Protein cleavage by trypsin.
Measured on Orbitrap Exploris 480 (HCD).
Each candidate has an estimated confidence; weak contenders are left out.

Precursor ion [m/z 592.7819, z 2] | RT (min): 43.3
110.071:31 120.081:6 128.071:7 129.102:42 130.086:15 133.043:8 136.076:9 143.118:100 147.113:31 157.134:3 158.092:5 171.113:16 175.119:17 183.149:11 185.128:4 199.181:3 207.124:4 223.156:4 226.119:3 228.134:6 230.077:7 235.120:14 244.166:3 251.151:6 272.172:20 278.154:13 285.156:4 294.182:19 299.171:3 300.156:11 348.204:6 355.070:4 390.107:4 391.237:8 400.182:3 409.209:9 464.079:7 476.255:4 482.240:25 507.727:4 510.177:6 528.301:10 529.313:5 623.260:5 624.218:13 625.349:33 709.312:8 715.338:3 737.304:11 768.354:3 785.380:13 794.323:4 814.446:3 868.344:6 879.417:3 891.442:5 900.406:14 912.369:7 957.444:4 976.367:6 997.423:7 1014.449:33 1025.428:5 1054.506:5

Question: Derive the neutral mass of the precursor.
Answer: The expression (m/z − 1.00728) × 2 evaluates to 1183.549 Da.

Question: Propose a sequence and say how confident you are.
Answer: GINDC[Carbamidomethyl]PHIMK
Conf.: confident, 99%
Lower-ranked matches: -

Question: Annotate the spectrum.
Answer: {"a(2)": 143.12, "y(1)-H2O": 129.10, "y(5)": 625.35, "y(8)": 1014.45, "immonium H": 110.07, "y(1)": 147.11, "b(2)": 171.11, "y(1)-NH3": 130.09, "internal-PH": 235.12, "y(7)": 900.41, "y(2)": 278.15, "y(6)": 785.38, "y(4)": 528.30, "y(3)": 391.24, "immonium C(cam)": 133.04, "y(8)-NH3": 997.42, "internal-ND": 230.08, "internal-HI": 251.15, "internal-DC[Carbamidomethyl]PH": 510.18, "internal-PHI": 348.20, "internal-IN": 228.13, "internal-PH-CO": 207.12, "b(7)": 794.32, "y(8)^2+": 507.73, "internal-NDC[Carbamidomethyl]": 390.11, "b(3)": 285.16, "internal-HI-CO": 223.16, "b(4)": 400.18, "y(6)-NH3": 768.35}

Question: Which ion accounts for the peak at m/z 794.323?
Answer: m/z 794.323, ion b(7), the first 7 residues (GINDCPH), charge 1+.